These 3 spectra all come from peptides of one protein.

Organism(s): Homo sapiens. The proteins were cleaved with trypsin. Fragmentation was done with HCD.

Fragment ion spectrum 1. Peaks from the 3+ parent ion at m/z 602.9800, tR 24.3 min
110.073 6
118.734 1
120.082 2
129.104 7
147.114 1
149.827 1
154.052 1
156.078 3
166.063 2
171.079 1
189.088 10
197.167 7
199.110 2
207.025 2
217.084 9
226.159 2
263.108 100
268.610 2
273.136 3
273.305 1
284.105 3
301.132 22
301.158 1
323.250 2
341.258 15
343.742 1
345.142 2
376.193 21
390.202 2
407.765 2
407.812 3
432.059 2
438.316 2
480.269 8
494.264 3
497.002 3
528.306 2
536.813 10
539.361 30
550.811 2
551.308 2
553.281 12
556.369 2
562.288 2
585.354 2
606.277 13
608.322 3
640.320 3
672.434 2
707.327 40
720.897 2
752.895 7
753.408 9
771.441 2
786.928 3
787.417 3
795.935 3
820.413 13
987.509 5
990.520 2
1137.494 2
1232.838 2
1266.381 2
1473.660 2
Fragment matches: 147.114 = y1 | 390.202 = y3 | 606.277 = y5 | 707.327 = y6 | 820.413 = y7 | 990.520 = y9 | 795.935 = y14^2 | 217.084 = b2 | 345.142 = b3 | 494.264 = b9^2 | 550.811 = b10^2 | 129.104 = y1-H2O | 786.928 = y14-H2O^2 | 787.417 = y14-NH3^2 | 189.088 = a2 | 551.308 = b10^2 M+1
ID: SEQKKSEGLITSENEK (prob. 99%)

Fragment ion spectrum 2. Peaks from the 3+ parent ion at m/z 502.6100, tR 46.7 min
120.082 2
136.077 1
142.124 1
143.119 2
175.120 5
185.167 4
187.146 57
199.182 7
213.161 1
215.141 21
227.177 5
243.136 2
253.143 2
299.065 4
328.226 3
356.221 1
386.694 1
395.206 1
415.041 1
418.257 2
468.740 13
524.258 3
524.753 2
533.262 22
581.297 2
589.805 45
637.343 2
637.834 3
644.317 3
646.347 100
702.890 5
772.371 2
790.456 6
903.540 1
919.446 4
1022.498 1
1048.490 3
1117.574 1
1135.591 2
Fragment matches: 175.120 = y1 | 418.257 = y3 | 395.206 = y6^2 | 468.740 = y7^2 | 533.262 = y8^2 | 589.805 = y9^2 | 646.347 = y10^2 | 702.890 = y11^2 | 215.141 = b2 | 328.226 = b3 | 644.317 = y5-NH3 | 772.371 = y6-NH3 | 386.694 = y6-NH3^2 | 919.446 = y7-NH3 | 1048.490 = y8-NH3 | 524.258 = y8-H2O^2 | 524.753 = y8-NH3^2 | 581.297 = y9-NH3^2 | 637.343 = y10-H2O^2 | 637.834 = y10-NH3^2 | 187.146 = a2 | 199.182 = int. LL-CO | 227.177 = int. LL | 243.136 = int. LE | 356.221 = int. LLE | 120.082 = imm(F)
ID: TLLLEFQNESRR (prob. 99%)

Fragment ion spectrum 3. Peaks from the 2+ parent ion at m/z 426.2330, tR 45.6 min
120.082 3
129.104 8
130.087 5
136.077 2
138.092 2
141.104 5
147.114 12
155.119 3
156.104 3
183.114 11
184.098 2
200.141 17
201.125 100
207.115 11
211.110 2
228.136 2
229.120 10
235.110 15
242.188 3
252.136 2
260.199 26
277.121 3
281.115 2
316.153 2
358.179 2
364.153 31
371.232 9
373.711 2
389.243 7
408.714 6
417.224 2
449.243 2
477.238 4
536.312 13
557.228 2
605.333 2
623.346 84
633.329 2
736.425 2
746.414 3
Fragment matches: 147.114 = y1 | 260.199 = y2 | 389.243 = y3 | 536.312 = y4 | 623.346 = y5 | 736.425 = y6 | 229.120 = b2 | 316.153 = b3 | 129.104 = y1-H2O | 130.087 = y1-NH3 | 242.188 = y2-H2O | 371.232 = y3-H2O | 605.333 = y5-H2O | 211.110 = b2-H2O | 201.125 = a2 | 417.224 = precursor-H2O^2 | 207.115 = int. SF-CO | 235.110 = int. SF | 277.121 = int. FE | 364.153 = int. SFE | 477.238 = int. LSFE | 120.082 = imm(F)
ID: N(+0.98)LSFEIK (prob. 99%)

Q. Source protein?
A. Tyrosine-protein phosphatase non-receptor type 12 (PTPN12, Q05209).

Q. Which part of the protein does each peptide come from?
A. TLLLEFQNESRR (177-188), NLSFEIK (433-439), SEQKKSEGLITSENEK (708-723).

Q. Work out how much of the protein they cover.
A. 35 of 780 residues; coverage 4%.